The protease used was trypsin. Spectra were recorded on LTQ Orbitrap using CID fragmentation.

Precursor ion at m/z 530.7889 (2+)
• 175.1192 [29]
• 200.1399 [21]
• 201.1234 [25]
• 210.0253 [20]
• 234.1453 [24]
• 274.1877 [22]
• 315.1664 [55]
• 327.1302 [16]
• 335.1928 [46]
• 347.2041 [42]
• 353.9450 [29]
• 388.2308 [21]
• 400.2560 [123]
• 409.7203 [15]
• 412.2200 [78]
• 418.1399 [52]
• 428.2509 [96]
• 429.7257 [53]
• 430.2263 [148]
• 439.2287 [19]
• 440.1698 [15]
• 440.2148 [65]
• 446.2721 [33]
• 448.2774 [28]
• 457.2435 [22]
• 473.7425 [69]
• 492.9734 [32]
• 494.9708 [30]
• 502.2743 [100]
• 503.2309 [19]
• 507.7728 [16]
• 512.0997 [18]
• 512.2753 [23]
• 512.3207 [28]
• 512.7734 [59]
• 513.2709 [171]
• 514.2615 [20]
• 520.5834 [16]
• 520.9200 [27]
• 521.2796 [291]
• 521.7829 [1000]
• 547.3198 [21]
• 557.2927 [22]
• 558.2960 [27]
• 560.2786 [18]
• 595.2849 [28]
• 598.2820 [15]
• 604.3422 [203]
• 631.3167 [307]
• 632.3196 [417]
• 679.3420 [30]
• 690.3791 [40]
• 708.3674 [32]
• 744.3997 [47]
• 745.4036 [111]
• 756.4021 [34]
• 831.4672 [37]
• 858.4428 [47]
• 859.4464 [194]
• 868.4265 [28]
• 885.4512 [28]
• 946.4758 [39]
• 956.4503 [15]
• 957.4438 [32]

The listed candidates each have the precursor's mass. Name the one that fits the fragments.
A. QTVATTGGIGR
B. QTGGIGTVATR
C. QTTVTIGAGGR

B, sequence QTGGIGTVATR.

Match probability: 99%
Peak assignments: {"175.12": "y1", "327.13": "b4-NH3", "347.20": "y3", "439.23": "b5-H2O", "440.21": "b5-NH3", "446.27": "y4", "457.24": "b5", "514.26": "b6", "521.78": "parent-H2O^2", "547.32": "y5", "598.28": "b7-NH3", "604.34": "y6", "831.47": "y9"}